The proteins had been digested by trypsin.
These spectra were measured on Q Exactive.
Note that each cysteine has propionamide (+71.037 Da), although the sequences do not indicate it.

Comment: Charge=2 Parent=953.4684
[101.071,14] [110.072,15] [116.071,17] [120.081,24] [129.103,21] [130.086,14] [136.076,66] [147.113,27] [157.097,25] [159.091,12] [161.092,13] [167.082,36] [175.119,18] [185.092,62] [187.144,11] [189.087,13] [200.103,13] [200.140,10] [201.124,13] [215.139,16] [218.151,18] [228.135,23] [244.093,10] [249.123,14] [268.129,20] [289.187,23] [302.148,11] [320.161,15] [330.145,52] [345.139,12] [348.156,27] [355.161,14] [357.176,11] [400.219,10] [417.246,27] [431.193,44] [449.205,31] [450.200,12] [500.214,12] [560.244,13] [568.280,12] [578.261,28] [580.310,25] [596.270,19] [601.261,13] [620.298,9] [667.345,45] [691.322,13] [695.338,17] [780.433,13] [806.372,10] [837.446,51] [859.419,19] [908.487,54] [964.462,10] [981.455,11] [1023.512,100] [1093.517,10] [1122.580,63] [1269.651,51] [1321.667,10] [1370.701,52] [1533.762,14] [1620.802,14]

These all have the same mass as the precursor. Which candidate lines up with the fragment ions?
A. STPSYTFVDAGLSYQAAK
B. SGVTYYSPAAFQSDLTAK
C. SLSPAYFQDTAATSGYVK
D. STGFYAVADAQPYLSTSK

The answer is STPSYTFVDAGLSYQAAK, option A. The number of matched b and y ions is 17 for A, 2 for B, 2 for C and 3 for D.

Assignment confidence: 99%
Marked peaks: 1023.512: y10; 136.076: imm. Y; 1122.580: y11; 185.092: PS internal; 908.487: y9; 330.145: PSY-H2O internal; 1370.701: y13; 1269.651: y12; 837.446: y8; 667.345: y6; 167.082: PS-H2O internal; 449.205: TPSY internal; 417.246: y4; 348.156: PSY internal; 147.113: y1; 157.097: PS-CO internal; 580.310: y5; 120.081: imm. F; 289.187: y3; 129.103: y1-H2O; 268.129: b3-H2O; 596.270: PSYTF internal; 859.419: y16++; 218.151: y2; 695.338: PSYTFV internal; 355.161: b4-H2O; 101.071: imm. Q; 1533.762: y14; 249.123: TF internal; 130.086: y1-NH3; 1620.802: y15; 161.092: a2; 189.087: b2; 200.103: QA internal; 201.124: y2-NH3; 780.433: y7; 450.200: SYQA internal; 357.176: DAGL internal; 400.219: y4-NH3; 200.140: y2-H2O; 244.093: DAG internal